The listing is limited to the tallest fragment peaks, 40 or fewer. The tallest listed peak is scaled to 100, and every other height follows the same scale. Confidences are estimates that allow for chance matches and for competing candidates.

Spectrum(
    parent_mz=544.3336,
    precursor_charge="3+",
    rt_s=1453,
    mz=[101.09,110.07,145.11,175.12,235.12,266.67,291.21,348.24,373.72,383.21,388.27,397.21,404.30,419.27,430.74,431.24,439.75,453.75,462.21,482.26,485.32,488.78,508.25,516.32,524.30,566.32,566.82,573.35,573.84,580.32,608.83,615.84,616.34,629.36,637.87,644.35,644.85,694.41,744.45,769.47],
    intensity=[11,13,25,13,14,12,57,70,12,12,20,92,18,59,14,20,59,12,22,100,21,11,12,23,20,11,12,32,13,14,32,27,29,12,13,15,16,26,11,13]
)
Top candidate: [+144.1021]-VIQVAAGSSNLK[+144.1021]R
Confidence: 0.90
Modifications: an iTRAQ 4-plex tag on the N-terminus and an iTRAQ 4-plex tag on K12
Molecular formula: C65[13C]6H127N21[15N]2O20
Theoretical neutral mass: 1629.9770 Da
Explained intensity: 16%
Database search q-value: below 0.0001
Protein's organism: Homo sapiens
Neutral mass: 1629.979 Da
Fragment matches: y1 175.12; y8²⁺ 488.78; y9²⁺ 524.30; y10²⁺ 573.84; y11²⁺ 637.87; y12²⁺ 694.41; b3 485.32; y5-NH3 744.45; y11-NH3²⁺ 629.36; intact tag 145.11

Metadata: Taxon: Homo sapiens. The sample: material: brain vessel tissue; groups in itraq mix: control and three intracranial aneurysm subgroups (pooled). The enzyme used for digestion was trypsin. Instrument used: LTQ Orbitrap. Fragmentation used: HCD.